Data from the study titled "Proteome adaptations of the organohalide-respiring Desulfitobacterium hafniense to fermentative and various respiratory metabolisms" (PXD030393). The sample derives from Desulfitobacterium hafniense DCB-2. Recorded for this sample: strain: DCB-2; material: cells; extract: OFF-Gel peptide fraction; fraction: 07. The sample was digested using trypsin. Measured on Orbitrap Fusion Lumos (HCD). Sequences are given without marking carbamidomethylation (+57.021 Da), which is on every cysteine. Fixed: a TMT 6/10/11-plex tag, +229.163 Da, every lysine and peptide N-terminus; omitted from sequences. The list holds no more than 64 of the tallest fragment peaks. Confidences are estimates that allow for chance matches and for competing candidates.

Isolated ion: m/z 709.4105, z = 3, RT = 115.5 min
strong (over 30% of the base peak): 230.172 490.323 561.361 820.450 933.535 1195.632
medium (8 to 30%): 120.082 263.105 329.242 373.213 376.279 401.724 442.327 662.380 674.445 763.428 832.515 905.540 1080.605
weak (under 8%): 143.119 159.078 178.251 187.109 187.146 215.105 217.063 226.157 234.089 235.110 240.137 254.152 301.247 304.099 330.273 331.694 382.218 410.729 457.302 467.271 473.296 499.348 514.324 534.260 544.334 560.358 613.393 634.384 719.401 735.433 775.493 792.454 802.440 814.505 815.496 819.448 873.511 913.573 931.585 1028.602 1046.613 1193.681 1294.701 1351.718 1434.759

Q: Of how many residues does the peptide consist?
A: 16 amino acid residues.

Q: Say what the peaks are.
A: 120.08 (imm(F)), 159.08 (internal TG), 187.11 (internal DV-CO), 215.11 (internal DV), 230.17 (whole tag), 235.11 (internal FD-CO), 263.11 (internal FD), 301.25 (a1), 329.24 (b1), 376.28 (y1), 442.33 (b2), 473.30 (y2-NH3), 490.32 (y2), 499.35 (b3), 544.33 (y3-NH3), 561.36 (y3), 634.38 (a4), 662.38 (b4), 674.45 (y4), 735.43 (a5), 763.43 (b5), 775.49 (y5), 792.45 (a6), 802.44 (b6-H2O), 814.51 (y6-H2O), 815.50 (y6-NH3), 820.45 (b6), 832.52 (y6), 905.54 (a7), 913.57 (y7-H2O), 931.59 (y7), 933.54 (b7), 1028.60 (y8-H2O), 1046.61 (y8), 1080.61 (b8), 1193.68 (y9), 1195.63 (b9), 1294.70 (b10), 1351.72 (b11), 1434.76 (b12-H2O)

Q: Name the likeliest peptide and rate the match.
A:
1. VLGM(+31.99)TGIFDVGTLANK (90%)

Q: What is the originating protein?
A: Aldehyde oxidase and xanthine dehydrogenase molybdopterin binding (Dhaf_3146, B8G1B6), residues 787 to 802.

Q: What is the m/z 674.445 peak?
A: m/z 674.445 is labelled y4, which refers to the last 4 residues (LANK), charge 1+.